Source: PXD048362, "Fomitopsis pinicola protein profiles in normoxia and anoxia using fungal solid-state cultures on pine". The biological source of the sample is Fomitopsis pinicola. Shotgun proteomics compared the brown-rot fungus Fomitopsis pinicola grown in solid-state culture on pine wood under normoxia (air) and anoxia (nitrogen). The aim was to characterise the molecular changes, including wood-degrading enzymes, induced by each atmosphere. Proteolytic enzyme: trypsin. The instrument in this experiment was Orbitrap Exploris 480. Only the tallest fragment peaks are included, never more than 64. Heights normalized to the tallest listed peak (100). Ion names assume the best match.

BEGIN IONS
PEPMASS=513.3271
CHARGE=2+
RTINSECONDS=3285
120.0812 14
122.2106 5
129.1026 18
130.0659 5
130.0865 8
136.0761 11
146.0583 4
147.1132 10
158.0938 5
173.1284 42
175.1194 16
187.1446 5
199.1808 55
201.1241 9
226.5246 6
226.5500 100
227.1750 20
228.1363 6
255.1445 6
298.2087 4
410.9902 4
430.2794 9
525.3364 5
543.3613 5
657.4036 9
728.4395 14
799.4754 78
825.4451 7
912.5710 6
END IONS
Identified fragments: 175.1194 [y1] | 430.2794 [y4] | 543.3613 [y5] | 657.4036 [y6] | 728.4395 [y7] | 799.4754 [y8] | 912.5710 [y9] | 227.1750 [b2] | 298.2087 [b3] | 158.0938 [y1-17] | 199.1808 [a2] | 228.1363 [int(NL)]
Interpretation: LIAANLALAR 99%
PTMs: none
Precursor mass error: +0.3 ppm
Share of listed intensity explained: 47%
Bonds covered: 7 of 9
Neutral mass: 1024.640 Da
Stretches of unproven order: A7-A9